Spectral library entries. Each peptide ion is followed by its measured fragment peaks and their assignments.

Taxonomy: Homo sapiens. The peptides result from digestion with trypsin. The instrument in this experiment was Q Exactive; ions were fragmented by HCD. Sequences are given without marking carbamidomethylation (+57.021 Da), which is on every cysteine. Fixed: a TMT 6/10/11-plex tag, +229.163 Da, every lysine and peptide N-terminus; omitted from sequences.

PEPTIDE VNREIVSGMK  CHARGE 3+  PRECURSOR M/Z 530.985
120.081(8)
136.076(8)
175.119(15)
188.160(8)
230.170(100) (intact tag)
239.103(9)
248.180(45)
286.197(10)
300.195(16) (b3++)
301.244(9) (a1+)
329.239(12) (b1+)
331.220(7)
350.718(19)
356.202(11) (b4-NH3++)
364.716(26) (b4++)
365.239(8)
376.276(59) (y1+)
377.737(5)
407.260(13)
421.256(10) (b5++)
443.279(9) (b2+)
456.796(10)
460.309(6)
470.792(5) (b6++)
507.317(15) (y2+)
522.808(7)
534.345(21)
542.818(11) (b8++)
557.362(7)
564.338(32) (y3+)
582.355(20) (b3-NH3+)
592.307(7)
594.342(8)
617.343(19)
631.859(5) (y9++)
651.370(63) (y4+)
681.392(12)
683.404(12)
686.398(6)
708.400(13)
708.897(14)
711.399(52) (b4-NH3+)
716.912(35)
717.411(58)
728.425(6) (b4+)
750.437(23) (y5+)
796.488(7)
824.483(26) (b5-NH3+)
832.418(6)
863.524(6) (y6+)
903.528(6)
904.530(8)
906.533(6)
923.553(6) (b6-NH3+)
946.456(10)
992.569(6) (y7+)
1084.633(5) (b8+)
1187.676(8) (a9+)
1215.676(6) (b9+)
1274.687(6)
1276.693(12)
1278.690(11)
1280.706(9)
1282.706(10)
Confidence in the match: near certain

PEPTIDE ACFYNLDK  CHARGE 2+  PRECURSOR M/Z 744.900
120.081(3) (imm F)
136.076(7) (imm Y)
173.150(3)
175.119(4)
175.157(2)
176.160(4)
186.153(4)
188.160(4)
213.282(2)
217.101(2)
226.119(3)
229.166(3)
230.170(100) (intact tag)
234.132(2)
237.123(2)
248.180(14)
273.212(14) (a1+)
278.114(2) (int(YN))
280.111(2)
301.208(20) (b1+)
315.259(2)
330.270(2)
343.255(2)
344.213(3)
365.239(4)
376.276(58) (y1+)
378.201(1)
401.278(2)
414.145(1)
415.761(2)
431.245(8)
433.243(7) (a2+)
461.238(19) (b2+)
466.783(2)
471.312(2)
473.327(11)
475.344(3)
491.303(8) (y2+)
492.264(2)
580.311(11) (a3+)
598.252(2)
604.387(10) (y3+)
608.306(20) (b3+)
614.704(2)
718.427(10) (y4+)
731.378(2)
735.896(2) (precursor-H2O++)
771.368(11) (b4+)
814.408(2)
822.380(3)
857.416(3) (a5+)
881.495(10) (y5+)
885.414(18) (b5+)
962.468(2)
965.517(2)
998.492(6) (b6+)
1028.564(7) (y6+)
1113.526(17) (b7+)
1131.536(7)
1188.593(3) (y7+)
1259.634(2)
1330.676(17)
1333.683(10)
1334.673(15)
Confidence in the match: near certain

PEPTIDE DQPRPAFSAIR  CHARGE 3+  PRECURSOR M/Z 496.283
120.081(16) (imm F)
141.102(7) (int(PA-CO))
158.092(16) (y1-NH3+)
169.097(15) (int(PA))
175.119(82) (y1+)
230.170(18) (intact tag)
237.134(33)
248.180(6)
271.176(14) (y2-NH3+)
273.212(17)
288.134(6)
316.165(3) (int(PAF))
345.197(80) (b1+)
359.239(5) (y3+)
362.224(13)
363.708(22) (b4++)
381.219(8) (y7++)
403.198(3) (int(PAFS))
403.721(8) (b5-NH3++)
445.262(22) (a2+)
446.272(17) (y4+)
447.753(9) (b6++)
456.226(9) (b2-NH3+)
473.256(71) (b2+)
474.232(6) (int(PAFSA))
474.937(5)
475.272(6)
476.599(5)
499.287(5) (y9-NH3++)
507.291(12)
507.796(13) (y9++)
521.287(13) (b7++)
549.798(3)
550.806(22)
554.307(16)
555.799(13) (b8-H2O++)
562.820(15) (y10-H2O++)
564.804(38) (b8++)
569.325(10)
570.309(3) (b3+)
571.824(49) (y10++)
586.324(62)
587.335(19)
591.319(6) (b9-H2O++)
593.341(27) (y5+)
600.321(31) (b9++)
609.328(3)
642.866(12)
657.355(3)
664.378(21) (y6+)
664.854(9)
665.353(19)
709.383(14) (b4-NH3+)
743.416(3) (y7-H2O+)
744.406(6) (y7-NH3+)
761.431(100) (y7+)
827.453(7)
855.448(8)
877.475(6) (b6-NH3+)
940.535(6)
997.557(15) (y9-NH3+)
1127.600(3)
1171.644(7) (a9+)
1199.631(7) (b9+)
Confidence in the match: near certain